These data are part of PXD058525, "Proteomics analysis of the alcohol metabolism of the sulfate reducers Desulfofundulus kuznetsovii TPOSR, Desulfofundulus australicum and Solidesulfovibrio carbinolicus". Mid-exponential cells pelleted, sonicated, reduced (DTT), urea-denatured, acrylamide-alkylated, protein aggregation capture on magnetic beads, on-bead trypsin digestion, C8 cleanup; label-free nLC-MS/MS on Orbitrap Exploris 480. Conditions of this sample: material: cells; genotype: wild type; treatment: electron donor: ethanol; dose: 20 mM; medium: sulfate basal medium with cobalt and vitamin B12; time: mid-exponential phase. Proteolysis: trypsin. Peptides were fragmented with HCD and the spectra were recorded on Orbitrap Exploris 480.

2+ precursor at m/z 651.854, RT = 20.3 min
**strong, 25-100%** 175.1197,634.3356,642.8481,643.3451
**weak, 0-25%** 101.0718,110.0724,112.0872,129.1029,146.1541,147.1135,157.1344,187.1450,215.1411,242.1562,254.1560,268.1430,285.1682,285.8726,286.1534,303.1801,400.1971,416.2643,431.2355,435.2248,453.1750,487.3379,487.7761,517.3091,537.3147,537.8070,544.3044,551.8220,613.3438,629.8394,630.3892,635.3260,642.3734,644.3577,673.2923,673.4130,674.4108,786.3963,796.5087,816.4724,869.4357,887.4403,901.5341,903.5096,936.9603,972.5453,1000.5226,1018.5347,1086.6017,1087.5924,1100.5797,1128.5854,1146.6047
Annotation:
y1: 175.1197
y2: 303.1801
y3: 416.2643
y4: 517.3091
y5: 630.3892
y6: 816.4724
y7: 903.5096
y8: 1018.5347
b2: 285.1682
b3: 400.1971
b6: 786.3963
b7: 887.4403
b8: 1000.5226
b9: 1128.5854
y2-NH3: 286.1534
b2-NH3: 268.1430
b7-H2O: 869.4357
b7-H2O^2: 435.2248
a1: 101.0718
prec-H2O^2: 642.8481
prec-NH3^2: 643.3451
internal-IT-CO: 187.1450
internal-IT: 215.1411
Imm-R-NH3: 112.0872
Possible identities:
  QRDSWITIQR | near certain
Theoretical neutral mass: 1301.6840 Da
Protein: Acyltransferase (C3Y92_15525, A0A4P6HMX0)